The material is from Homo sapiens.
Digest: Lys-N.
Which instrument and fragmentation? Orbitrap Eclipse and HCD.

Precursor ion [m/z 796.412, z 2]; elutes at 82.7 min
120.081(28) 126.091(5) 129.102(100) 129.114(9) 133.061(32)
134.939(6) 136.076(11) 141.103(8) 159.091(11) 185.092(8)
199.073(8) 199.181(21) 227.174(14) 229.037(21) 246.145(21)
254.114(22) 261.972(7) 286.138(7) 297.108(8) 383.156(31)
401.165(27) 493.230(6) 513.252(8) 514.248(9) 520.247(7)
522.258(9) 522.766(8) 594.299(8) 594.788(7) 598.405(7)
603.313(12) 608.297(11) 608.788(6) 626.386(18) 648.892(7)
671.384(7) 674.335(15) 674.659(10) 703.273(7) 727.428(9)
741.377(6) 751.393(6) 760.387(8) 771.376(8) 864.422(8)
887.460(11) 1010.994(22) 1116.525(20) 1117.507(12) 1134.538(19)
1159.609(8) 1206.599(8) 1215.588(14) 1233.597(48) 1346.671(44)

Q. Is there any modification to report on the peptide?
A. Yes. To be listed: carbamidomethylation on C8 and carbamidomethylation on C9.

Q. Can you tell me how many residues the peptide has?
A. 14 amino acid residues.

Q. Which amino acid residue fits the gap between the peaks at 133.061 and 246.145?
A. Gap: 113.084 | Match: leucine or isoleucine (L/I) | Residue mass: 113.084

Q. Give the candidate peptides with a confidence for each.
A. KVDGLLTC[Carbamidomethyl]C[Carbamidomethyl]SVLIN
Estimated probability: 99%
Other contenders: n/a

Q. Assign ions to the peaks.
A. 133.061 y1+; 246.145 y2+; 626.386 b6+; 727.428 b7+; 887.460 b8+; 1134.538 b10+; 1233.597 b11+; 1346.671 b12+; 1116.525 b10-H2O+; 1117.507 b10-NH3+; 1215.588 b11-H2O+; 608.297 b11-H2O++; 608.788 b11-NH3++; 286.138 DGL internal

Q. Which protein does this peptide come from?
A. N(G),N(G)-dimethylarginine dimethylaminohydrolase 1 (DDAH1, O94760), residues 267 to 280.